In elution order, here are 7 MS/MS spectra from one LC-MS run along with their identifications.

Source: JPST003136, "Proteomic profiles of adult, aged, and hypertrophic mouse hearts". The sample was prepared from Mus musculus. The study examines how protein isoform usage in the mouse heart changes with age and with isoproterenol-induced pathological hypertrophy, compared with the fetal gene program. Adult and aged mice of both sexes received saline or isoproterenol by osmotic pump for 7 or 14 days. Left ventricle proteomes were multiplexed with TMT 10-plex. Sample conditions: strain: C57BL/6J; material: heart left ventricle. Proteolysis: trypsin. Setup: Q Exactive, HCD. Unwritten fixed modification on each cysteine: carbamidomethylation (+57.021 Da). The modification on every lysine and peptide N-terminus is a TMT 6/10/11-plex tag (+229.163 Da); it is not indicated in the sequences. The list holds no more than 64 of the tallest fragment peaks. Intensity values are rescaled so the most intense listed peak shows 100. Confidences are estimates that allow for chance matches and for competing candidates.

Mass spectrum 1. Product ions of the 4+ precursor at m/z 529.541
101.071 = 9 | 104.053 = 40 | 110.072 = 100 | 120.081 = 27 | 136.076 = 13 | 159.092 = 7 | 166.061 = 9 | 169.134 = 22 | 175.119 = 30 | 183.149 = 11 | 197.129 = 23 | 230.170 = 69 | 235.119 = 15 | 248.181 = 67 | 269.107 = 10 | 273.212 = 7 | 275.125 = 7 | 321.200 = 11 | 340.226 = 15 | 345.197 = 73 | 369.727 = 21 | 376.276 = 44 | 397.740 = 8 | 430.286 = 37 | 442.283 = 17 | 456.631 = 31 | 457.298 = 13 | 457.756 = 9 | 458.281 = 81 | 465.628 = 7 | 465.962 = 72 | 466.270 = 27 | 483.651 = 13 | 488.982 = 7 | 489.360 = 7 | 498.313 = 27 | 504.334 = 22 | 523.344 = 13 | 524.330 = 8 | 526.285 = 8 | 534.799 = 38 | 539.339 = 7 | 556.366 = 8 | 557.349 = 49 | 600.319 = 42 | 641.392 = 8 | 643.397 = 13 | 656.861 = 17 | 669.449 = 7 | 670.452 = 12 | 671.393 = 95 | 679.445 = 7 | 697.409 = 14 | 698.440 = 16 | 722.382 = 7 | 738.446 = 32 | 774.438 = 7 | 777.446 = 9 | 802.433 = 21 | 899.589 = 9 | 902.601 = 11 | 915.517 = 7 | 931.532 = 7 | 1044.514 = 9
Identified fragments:
376.276,y1
523.344,y2
679.445,y3
340.226,y3++
397.740,y4++
931.532,y5
466.270,y5++
534.799,y6++
600.319,y7++
656.861,y8++
722.382,y9++
345.197,b1
458.281,b2
557.349,b3
671.393,b4
802.433,b5
915.517,b6
777.446,y4-NH3
457.756,y5-NH3++
526.285,y6-NH3++
539.339,b3-H2O
430.286,a2
643.397,a4
774.438,a5
269.107,MH internal
275.125,HH internal
104.053,Imm-M
110.072,Imm-H
120.081,Imm-F
230.170,tag ion
Potential peptides:
1. DIVNMLMHHDRFK via the M+1 peak, probability 0.99
Mods: only the fixed ones
Backbone bonds with an ion: 12 of 12

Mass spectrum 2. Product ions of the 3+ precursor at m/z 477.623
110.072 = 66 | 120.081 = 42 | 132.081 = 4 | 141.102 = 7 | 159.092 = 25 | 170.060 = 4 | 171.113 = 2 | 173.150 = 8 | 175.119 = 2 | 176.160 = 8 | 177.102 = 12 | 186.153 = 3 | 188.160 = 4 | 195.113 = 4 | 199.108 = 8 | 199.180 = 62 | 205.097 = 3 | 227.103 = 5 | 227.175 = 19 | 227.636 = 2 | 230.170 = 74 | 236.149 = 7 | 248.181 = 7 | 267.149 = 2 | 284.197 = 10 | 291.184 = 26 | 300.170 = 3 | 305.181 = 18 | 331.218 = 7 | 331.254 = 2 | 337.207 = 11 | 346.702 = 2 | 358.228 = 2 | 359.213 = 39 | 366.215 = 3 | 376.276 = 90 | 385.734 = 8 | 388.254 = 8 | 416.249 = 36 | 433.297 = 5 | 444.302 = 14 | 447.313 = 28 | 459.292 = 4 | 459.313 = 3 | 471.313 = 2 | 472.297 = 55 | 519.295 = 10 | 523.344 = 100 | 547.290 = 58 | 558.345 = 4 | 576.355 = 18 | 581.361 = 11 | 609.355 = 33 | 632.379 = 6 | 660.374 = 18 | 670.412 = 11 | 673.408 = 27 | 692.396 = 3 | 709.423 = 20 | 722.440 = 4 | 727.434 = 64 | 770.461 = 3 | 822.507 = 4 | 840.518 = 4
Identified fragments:
376.276,y1
523.344,y2
709.423,y3
822.507,y4
359.213,b1
472.297,b2
609.355,b3
305.181,b3++
722.440,b4
692.396,y3-NH3
346.702,y3-NH3++
519.295,b6-H2O++
331.218,a1
444.302,a2
581.361,a3
300.170,LW internal
110.072,Imm-H
120.081,Imm-F
159.092,Imm-W
230.170,tag ion
Potential peptides:
1. EIHLWFK, probability 0.99
Mods: only the fixed ones
Backbone bonds with an ion: 6 of 6

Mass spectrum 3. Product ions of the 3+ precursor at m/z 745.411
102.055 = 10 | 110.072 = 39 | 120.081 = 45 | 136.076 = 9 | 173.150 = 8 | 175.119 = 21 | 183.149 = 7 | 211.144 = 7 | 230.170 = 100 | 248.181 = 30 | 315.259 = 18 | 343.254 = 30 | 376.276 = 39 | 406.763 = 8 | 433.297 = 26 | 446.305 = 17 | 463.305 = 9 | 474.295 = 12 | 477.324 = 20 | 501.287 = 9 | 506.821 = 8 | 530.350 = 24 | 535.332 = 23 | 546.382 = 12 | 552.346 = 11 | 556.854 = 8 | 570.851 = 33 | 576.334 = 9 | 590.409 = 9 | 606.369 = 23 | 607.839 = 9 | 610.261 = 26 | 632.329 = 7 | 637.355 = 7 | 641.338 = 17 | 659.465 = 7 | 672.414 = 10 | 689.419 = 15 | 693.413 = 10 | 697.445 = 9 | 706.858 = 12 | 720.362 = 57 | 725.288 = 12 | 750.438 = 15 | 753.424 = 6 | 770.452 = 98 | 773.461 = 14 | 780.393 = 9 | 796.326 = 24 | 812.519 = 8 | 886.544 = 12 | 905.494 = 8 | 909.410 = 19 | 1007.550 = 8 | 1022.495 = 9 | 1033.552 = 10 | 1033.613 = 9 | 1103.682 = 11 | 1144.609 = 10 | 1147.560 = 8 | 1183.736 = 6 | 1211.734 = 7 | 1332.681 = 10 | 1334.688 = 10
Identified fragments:
175.119,y1
610.261,y5
725.288,y6
796.326,y7
909.410,y8
1022.495,y9
812.519,b5
406.763,b5++
463.305,b6++
506.821,b7++
535.332,b8++
570.851,b9++
1211.734,b10
606.369,b10++
1183.736,a10
102.055,Imm-E
230.170,tag ion
Potential peptides:
1. RLEAIISGAALLADSSCTR via the M+1 peak, probability 0.98
Mods: only the fixed ones
Backbone bonds with an ion: 11 of 18
Protein: Catenin alpha-3 (Ctnna3, Q65CL1)
Protein's organism: Mus musculus

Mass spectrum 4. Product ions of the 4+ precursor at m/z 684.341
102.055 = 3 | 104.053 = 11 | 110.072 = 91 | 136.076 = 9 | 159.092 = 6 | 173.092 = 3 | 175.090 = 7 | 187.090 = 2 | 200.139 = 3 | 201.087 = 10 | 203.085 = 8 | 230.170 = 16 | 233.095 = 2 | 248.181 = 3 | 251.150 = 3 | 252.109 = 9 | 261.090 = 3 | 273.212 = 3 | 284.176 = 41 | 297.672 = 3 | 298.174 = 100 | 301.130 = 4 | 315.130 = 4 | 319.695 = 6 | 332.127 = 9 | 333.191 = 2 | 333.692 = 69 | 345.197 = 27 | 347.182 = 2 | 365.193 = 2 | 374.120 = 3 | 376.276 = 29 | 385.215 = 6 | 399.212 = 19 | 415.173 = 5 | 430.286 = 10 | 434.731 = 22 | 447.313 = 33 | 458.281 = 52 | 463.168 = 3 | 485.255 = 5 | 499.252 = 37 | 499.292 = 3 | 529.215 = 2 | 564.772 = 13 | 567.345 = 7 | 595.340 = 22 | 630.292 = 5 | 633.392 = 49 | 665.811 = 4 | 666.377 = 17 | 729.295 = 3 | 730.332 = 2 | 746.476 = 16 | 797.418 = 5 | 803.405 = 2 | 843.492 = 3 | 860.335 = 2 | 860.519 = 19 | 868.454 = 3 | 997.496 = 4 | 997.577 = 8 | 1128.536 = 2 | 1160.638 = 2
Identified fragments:
376.276,y1
447.313,y2
633.392,y3
746.476,y4
860.519,y5
997.577,y6
499.292,y6++
1160.638,y7
803.405,y11++
345.197,b1
458.281,b2
595.340,b3
298.174,b3++
666.377,b4
333.692,b4++
797.418,b5
399.212,b5++
868.454,b6
434.731,b6++
997.496,b7
499.252,b7++
1128.536,b8
564.772,b8++
630.292,b9++
665.811,b10++
730.332,b11++
843.492,y5-NH3
430.286,a2
567.345,a3
173.092,AE-CO internal
175.090,AM-CO internal
201.087,AE internal
203.085,AM internal
233.095,EM-CO internal
251.150,LH internal
252.109,HN internal
261.090,EM internal
301.130,YH internal
315.130,AEN internal
332.127,MAE internal
365.193,HNI internal
415.173,NYH internal
463.168,MAEM internal
529.215,NYHN internal
102.055,Imm-E
104.053,Imm-M
110.072,Imm-H
136.076,Imm-Y
159.092,Imm-W
230.170,tag ion
Potential peptides:
1. DLHAMAEMMAENYHNIWAK via the M+1 peak, probability 0.99
Mods: only the fixed ones
Backbone bonds with an ion: 18 of 18
Protein: Ryanodine receptor 2 (Ryr2, E9Q401)
Protein's organism: Mus musculus

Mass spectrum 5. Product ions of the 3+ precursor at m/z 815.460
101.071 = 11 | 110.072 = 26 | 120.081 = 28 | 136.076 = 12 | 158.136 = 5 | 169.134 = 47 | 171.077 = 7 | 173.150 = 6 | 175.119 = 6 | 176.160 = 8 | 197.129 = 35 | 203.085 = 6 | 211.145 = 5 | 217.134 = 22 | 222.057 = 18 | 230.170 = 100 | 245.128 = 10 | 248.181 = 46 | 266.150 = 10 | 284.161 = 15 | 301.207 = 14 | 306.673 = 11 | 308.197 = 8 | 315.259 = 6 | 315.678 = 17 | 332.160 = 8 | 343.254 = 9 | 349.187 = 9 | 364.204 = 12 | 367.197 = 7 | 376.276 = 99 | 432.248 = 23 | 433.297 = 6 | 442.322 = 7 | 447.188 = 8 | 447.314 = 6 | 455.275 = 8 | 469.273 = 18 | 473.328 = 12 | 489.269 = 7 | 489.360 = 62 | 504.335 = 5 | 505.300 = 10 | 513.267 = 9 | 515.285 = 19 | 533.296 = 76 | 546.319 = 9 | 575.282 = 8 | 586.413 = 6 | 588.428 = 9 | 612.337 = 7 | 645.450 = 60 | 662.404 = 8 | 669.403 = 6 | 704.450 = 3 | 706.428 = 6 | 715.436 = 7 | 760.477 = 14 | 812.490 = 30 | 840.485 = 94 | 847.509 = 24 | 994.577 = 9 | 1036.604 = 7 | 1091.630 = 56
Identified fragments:
376.276,y1
489.360,y2
588.428,y3
645.450,y4
760.477,y5
847.509,y6
994.577,y7
1091.630,y8
546.319,y8++
301.207,b1
432.248,b2
533.296,b3
840.485,b6
1036.604,b8
515.285,b3-H2O
612.337,b4-H2O
505.300,a3
812.490,a6
169.134,PV-CO internal
197.129,PV internal
211.145,PL internal
217.134,PF-CO internal
245.128,PF internal
266.150,PVS-H2O internal
284.161,PVS internal
308.197,PPL internal
332.160,PFS internal
447.188,PFSN[+0.9840] internal
513.267,PVSTQ internal
101.071,Imm-Q
120.081,Imm-F
230.170,tag ion
Potential peptides:
1. AMTPPLPVSTQPFSN[+0.9840]GVLK via the M+1 peak, probability 0.90
Mods: deamidation on N15
Backbone bonds with an ion: 13 of 18
Protein: A-kinase anchor protein 1, mitochondrial (Akap1, O08715)
Protein's organism: Mus musculus

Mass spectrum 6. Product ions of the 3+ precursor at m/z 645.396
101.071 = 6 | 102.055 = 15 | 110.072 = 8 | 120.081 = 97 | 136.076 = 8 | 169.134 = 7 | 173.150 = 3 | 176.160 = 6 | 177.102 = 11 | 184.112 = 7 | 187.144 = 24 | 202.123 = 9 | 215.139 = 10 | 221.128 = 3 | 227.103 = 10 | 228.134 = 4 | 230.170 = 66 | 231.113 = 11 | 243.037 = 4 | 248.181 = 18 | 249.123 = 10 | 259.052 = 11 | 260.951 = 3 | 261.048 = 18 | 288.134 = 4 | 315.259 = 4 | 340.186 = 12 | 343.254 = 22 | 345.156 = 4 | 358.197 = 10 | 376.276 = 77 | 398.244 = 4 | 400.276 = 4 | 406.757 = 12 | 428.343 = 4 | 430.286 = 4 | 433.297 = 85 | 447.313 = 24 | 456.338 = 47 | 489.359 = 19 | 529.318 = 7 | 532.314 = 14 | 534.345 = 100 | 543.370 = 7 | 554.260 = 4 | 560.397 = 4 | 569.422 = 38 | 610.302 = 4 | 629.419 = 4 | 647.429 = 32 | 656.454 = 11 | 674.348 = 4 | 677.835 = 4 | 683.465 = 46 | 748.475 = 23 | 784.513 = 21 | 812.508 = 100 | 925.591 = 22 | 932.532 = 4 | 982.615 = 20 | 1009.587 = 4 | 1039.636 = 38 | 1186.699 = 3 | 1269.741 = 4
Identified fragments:
376.276,y1
433.297,y2
534.345,y3
647.429,y4
748.475,y5
1009.587,y8
343.254,b1
456.338,b2
569.422,b3
683.465,b4
812.508,b5
925.591,b6
982.615,b7
1039.636,b8
1186.699,b9
629.419,y4-H2O
1269.741,b10-H2O
315.259,a1
428.343,a2
784.513,a5
187.144,TL-CO internal
215.139,TL internal
221.128,FT-CO internal
228.134,LN internal
231.113,FT-H2O internal
249.123,FT internal
102.055,Imm-E
120.081,Imm-F
230.170,tag ion
Potential peptides:
1. LLLNELGGFTLTGK, probability 0.99
Mods: only the fixed ones
Backbone bonds with an ion: 13 of 13
Protein: Sodium/calcium exchanger 1 (Slc8a1, P70414)
Protein's organism: Mus musculus

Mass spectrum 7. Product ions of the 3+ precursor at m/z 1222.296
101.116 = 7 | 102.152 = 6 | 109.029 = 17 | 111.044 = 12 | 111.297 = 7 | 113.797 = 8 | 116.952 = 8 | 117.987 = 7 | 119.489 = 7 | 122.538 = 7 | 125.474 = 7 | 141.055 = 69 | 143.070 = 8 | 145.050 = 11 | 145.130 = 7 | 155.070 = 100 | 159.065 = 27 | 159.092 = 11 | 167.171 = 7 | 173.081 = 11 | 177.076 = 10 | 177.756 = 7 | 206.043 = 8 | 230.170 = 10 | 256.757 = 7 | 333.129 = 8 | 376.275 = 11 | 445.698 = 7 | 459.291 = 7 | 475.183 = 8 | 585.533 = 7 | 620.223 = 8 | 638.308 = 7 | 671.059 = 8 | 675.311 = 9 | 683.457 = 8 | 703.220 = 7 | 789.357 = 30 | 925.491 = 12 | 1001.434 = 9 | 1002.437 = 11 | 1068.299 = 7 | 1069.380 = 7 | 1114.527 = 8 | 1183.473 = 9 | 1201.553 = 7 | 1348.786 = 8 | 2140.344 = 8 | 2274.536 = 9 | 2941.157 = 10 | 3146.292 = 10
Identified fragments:
376.275,y1
925.491,y5
675.311,b4
789.357,b5
1001.434,b7
1114.527,b8
1201.553,b9
159.092,Imm-W
230.170,tag ion
1002.437,b7 13C
Potential peptides:
1. DNTDNPDLSILWIDPDDFPLLVAYWEK via the M+2 peak, probability 0.90
Mods: only the fixed ones
Backbone bonds with an ion: 7 of 26
Protein: Calsequestrin-2 (Casq2, O09161)
Protein's organism: Mus musculus